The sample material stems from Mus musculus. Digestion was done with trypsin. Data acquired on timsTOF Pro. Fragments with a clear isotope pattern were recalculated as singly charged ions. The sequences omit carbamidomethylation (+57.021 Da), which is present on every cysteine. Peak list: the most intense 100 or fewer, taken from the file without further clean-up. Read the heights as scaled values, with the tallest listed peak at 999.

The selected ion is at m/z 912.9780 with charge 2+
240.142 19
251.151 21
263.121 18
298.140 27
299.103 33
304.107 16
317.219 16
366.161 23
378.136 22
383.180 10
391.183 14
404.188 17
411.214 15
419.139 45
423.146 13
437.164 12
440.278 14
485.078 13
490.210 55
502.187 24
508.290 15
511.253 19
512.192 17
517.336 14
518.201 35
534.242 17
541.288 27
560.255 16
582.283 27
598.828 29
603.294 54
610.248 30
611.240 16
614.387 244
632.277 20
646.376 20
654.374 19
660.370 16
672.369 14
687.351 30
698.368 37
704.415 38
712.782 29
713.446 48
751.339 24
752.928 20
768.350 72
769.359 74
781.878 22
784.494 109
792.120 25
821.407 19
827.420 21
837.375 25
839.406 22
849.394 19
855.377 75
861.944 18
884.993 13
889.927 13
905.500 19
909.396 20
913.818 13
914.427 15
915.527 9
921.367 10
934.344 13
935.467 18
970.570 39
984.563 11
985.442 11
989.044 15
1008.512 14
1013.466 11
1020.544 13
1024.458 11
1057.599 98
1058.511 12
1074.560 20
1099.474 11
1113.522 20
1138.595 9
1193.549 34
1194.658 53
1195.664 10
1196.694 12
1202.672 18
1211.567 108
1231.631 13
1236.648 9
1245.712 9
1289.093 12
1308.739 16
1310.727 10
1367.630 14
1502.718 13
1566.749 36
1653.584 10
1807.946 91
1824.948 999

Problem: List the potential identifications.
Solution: SSEDVLHSWAVPSLGLK - almost certain

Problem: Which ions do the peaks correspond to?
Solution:
317.219: y3+
419.139: b4+
490.210: a5+
517.336: y5+
518.201: b5+
614.387: y6+
654.374: y12++
713.446: y7+
768.350: b7+
784.494: y8+
837.375: b8-H2O+
855.377: b8+
970.570: y9+
1057.599: y10+
1193.549: b11-H2O+
1194.658: y11+
1195.664: y11+ 13C
1211.567: b11+
1824.948: precursor+

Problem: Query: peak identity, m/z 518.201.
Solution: Assignment for m/z 518.201: b5+, i.e. the first 5 residues (SSEDV), charge 1+.